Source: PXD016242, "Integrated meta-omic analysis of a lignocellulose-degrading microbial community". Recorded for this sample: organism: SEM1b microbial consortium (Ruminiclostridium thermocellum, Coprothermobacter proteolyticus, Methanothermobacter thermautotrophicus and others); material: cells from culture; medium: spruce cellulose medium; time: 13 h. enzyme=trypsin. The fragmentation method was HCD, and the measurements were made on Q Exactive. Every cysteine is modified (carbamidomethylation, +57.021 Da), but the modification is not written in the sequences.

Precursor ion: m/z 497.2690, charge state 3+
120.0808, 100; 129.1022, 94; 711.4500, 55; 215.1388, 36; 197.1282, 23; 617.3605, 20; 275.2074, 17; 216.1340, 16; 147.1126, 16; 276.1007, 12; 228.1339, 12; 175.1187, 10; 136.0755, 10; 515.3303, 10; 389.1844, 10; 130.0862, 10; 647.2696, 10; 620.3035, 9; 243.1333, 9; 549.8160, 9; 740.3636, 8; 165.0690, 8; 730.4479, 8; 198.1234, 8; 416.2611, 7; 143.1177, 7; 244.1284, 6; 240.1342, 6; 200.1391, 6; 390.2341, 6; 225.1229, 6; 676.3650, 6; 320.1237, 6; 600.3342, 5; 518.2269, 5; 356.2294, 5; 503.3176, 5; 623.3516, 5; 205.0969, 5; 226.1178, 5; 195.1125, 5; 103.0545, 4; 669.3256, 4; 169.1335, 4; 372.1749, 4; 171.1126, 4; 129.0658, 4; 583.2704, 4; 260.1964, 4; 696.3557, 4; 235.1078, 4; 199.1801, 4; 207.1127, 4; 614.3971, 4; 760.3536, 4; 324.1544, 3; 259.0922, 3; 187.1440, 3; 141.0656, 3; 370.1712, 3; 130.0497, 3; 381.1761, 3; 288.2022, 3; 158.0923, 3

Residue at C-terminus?
K (lysine).

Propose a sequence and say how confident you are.
M[Oxidation]QLEEIINLDKK, 0.99

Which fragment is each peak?
147.1126 [y1], 275.2074 [y2], 390.2341 [y3], 503.3176 [y4], 617.3605 [y5], 730.4479 [y6], 276.1007 [b2], 389.1844 [b3], 518.2269 [b4], 647.2696 [b5], 760.3536 [b6], 129.1022 [y1-H2O], 130.0862 [y1-NH3], 600.3342 [y5-NH3], 583.2704 [b5-CH4SO], 696.3557 [b6-CH4SO]

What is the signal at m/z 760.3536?
The ion b6 gives the peak at m/z 760.3536; it corresponds to the first 6 residues (MQLEEI), charge 1+.

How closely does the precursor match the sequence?
That is an error of -0.4 ppm, since the calculated m/z is 497.2692.

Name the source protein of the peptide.
Acetylornithine aminotransferase (argD, A3DGK8, Acetivibrio thermocellus), residues 1 to 12.

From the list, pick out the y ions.
y1, y2, y3, y4, y5 and y6.